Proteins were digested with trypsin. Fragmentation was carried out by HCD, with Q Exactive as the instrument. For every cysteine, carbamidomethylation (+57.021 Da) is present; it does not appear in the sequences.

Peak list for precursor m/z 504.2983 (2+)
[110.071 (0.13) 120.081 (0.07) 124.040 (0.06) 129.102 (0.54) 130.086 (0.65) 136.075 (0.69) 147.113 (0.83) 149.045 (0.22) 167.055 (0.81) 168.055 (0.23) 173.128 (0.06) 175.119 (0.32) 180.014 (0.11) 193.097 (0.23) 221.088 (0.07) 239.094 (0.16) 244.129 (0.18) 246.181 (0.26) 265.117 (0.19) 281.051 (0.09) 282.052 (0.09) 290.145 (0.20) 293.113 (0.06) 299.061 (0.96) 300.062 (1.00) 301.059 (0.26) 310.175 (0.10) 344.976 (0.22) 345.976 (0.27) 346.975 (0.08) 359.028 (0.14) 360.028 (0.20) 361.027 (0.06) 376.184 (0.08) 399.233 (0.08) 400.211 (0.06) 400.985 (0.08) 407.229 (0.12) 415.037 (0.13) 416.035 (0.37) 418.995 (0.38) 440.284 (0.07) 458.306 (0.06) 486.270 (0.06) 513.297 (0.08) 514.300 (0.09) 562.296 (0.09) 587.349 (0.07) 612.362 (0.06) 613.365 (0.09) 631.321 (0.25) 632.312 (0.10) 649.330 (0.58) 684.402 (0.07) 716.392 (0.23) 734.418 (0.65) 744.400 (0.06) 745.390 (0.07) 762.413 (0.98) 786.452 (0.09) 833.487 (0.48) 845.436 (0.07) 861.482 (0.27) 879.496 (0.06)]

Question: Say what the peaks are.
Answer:
y1	147.113
y2	246.181
b3	399.233
b4	562.296
b5	649.330
b6	762.413
b7	861.482
y1-H2O	129.102
y1-NH3	130.086
b5-H2O	631.321
b6-H2O	744.400
b6-NH3	745.390
a6	734.418
a7	833.487
Imm-Y	136.075

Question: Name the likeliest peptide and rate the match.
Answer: RLEYSLVK - secure, 99%

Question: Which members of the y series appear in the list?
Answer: y1 and y2.

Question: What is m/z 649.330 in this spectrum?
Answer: m/z 649.330 is assigned as b5, that is, the first 5 residues (RLEYS), charge 1+.